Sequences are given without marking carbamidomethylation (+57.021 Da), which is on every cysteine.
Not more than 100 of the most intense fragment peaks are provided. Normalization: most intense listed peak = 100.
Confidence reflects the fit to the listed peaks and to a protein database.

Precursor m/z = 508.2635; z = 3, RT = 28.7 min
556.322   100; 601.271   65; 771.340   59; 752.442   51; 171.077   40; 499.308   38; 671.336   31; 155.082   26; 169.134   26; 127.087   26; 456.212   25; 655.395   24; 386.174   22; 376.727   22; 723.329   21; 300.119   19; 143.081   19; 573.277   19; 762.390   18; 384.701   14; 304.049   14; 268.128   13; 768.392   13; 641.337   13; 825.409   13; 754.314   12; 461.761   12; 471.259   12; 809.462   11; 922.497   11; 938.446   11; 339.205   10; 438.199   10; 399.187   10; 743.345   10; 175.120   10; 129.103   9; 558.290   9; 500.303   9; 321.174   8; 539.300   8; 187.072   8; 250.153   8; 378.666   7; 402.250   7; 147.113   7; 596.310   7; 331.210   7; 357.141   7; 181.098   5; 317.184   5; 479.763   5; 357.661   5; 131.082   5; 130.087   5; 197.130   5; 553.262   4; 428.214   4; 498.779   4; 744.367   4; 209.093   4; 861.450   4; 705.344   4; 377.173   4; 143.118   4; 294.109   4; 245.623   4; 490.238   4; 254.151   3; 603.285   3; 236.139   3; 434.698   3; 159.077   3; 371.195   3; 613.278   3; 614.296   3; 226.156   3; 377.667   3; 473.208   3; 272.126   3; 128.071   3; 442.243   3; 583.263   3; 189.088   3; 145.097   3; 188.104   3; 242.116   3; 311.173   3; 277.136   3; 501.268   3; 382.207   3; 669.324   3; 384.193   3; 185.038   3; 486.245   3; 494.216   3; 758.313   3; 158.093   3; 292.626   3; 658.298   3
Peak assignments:
m/z 127.087: int GP-CO
m/z 143.081: int P[+15.9949]G-CO
m/z 155.082: int GP
m/z 158.093: y1-NH3
m/z 169.134: int PV-CO
m/z 171.077: int P[+15.9949]G
m/z 175.120: y1
m/z 197.130: int PV
m/z 242.116: int QP[+15.9949]
m/z 250.153: y5 2+
m/z 254.151: int GPV
m/z 268.128: int P[+15.9949]GP
m/z 292.626: b6-NH3 2+
m/z 311.173: int GPVG
m/z 331.210: y3
m/z 357.661: b7 2+
m/z 376.727: y8 2+
m/z 377.173: b8-H2O 2+
m/z 386.174: b8 2+
m/z 402.250: y4
m/z 434.698: b9 2+
m/z 461.761: y10 2+
m/z 473.208: b5
m/z 499.308: y5
m/z 539.300: y6-NH3
m/z 556.322: y6
m/z 573.277: a6
m/z 583.263: b6-H2O
m/z 601.271: b6
m/z 655.395: y7
m/z 743.345: a8
m/z 752.442: y8
m/z 754.314: b8-NH3
m/z 771.340: b8
m/z 809.462: y9
m/z 922.497: y10
ID: DGRSGQP[+15.9949]GPVGPAGVR
Reliability: 90%
Modified residues: oxidation on P7; Formula: C62H103N23O22; Calculated mass: 1521.7648 Da; Mass error: +2.5 ppm; Bonds covered: 10 of 15; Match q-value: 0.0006; Protein: Collagen alpha-2(I) chain (Col1a2, Q01149); Protein positions: 1071-1086; Species: Mus musculus

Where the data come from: The sample was sourced from Mus musculus. The sample: strain: C57BL/6J; genotype: wild type; material: peritoneum; site: original labeled patch; treatment: surface matrix labeling with NHS-biotin and distant injury; time: 24 hours post injury; extract: streptavidin pulldown of biotin-labeled matrix. The digest was prepared with trypsin. The fragmentation method was HCD, and the measurements were made on Q Exactive HF.